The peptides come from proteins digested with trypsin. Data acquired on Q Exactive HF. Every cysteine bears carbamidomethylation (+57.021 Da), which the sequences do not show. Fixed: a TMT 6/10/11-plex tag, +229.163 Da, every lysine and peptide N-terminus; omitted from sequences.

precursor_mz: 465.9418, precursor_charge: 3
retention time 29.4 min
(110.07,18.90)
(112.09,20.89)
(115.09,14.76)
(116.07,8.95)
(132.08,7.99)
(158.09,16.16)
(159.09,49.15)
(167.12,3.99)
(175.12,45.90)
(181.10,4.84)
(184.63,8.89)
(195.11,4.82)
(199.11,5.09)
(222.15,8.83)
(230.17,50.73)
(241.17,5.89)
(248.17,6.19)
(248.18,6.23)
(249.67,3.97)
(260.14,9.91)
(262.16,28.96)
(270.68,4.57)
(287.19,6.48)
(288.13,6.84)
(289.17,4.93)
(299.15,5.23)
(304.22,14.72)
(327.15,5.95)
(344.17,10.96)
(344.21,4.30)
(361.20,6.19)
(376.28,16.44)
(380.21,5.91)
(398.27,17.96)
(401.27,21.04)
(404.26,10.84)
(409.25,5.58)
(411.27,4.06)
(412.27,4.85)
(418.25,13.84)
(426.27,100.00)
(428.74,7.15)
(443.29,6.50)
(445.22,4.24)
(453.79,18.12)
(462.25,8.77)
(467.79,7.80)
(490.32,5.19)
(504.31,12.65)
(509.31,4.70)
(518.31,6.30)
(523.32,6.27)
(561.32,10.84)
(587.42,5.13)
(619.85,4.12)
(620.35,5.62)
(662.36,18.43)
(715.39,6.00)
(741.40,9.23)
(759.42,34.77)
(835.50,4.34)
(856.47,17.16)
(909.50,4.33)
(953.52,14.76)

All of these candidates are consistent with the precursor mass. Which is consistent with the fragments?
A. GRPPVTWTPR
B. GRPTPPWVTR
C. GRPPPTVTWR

Candidate C. A count of matched b and y ions gives 10 for A, 11 for B and 18 for C.

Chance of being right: 99%
Annotation: 112.09: Imm-R-NH3, 158.09: y1-NH3, 159.09: Imm-W, 167.12: internal-PP-CO, 175.12: y1, 181.10: internal-PT-H2O, 195.11: internal-PP, 199.11: internal-PT, 222.15: b2^2, 230.17: cleaved tag, 260.14: internal-TW-CO, 262.16: b3-NH3^2, 270.68: b3^2, 287.19: b1, 288.13: internal-TW, 344.17: y2-NH3, 361.20: y2, 380.21: y6^2, 409.25: b6-H2O^2, 418.25: b6^2, 426.27: b2-NH3, 428.74: y7^2, 443.29: b2, 445.22: y3-NH3, 462.25: y3, 467.79: b7^2, 509.31: b8-H2O^2, 518.31: b8^2, 523.32: b3-NH3, 561.32: y4, 662.36: y5, 741.40: y6-H2O, 759.42: y6, 835.50: b6, 856.47: y7, 953.52: y8